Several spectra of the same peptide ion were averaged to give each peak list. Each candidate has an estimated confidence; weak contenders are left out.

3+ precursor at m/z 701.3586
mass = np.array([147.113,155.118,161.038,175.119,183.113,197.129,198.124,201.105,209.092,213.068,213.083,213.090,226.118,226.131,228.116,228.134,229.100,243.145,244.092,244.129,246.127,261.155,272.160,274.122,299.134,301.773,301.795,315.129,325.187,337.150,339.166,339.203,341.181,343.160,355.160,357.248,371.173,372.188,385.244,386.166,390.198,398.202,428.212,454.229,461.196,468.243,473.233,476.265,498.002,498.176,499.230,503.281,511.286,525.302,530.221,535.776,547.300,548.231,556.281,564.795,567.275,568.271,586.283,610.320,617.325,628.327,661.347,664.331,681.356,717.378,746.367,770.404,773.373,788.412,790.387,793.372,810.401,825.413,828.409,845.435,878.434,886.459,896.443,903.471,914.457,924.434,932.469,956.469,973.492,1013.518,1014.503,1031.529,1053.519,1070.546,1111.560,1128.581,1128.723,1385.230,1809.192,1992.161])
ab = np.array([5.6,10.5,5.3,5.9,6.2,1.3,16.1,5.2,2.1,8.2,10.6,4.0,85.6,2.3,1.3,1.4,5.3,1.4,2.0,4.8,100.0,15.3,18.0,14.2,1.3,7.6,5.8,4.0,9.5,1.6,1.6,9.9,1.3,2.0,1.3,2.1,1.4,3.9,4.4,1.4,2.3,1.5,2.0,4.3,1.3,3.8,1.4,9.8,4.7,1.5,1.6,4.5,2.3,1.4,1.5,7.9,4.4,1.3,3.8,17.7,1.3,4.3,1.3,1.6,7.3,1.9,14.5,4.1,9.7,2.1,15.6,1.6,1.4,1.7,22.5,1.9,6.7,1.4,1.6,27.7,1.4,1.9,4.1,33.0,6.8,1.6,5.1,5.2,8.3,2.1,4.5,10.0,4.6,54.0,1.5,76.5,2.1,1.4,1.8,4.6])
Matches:
* TGLLSSSAASGVPQ[+0.9840]VENLENK (confidence 99%)
Mods: deamidation on Q14; Chemical formula: C88H148N24O35; Theoretical neutral mass: 2101.0539 Da; Matched intensity: 28%; Protein: Argininosuccinate synthase (argG, P0A6E4); Residues: 425-445; Stretches of unproven order: T1-L3, S5-A8, S10-G11
Annotation: 1128.581 [b13] | 845.435 [y7] | 272.160 [b3] | 746.367 [y6] | 261.155 [y2] | 1031.529 [b12] | 617.325 [y5] | 914.457 [b11-H2O] | 147.113 [y1] | 956.469 [y8-H2O] | 932.469 [b11] | 244.129 [y2-NH3] | 1053.519 [y9-H2O] | 503.281 [y4] | 385.244 [b4] | 372.188 [y3-H2O] | 390.198 [y3] | 1013.518 [b12-H2O] | 357.248 [a4] | 717.378 [b8] | 343.160 [internal VEN] | 628.327 [b7-H2O] | 788.412 [b9] | 770.404 [b9-H2O] | 828.409 [y7-NH3] | 243.145 [y2-H2O] | 341.181 [internal SGVP]

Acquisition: The sample under study is from Escherichia coli. Fragmentation by HCD.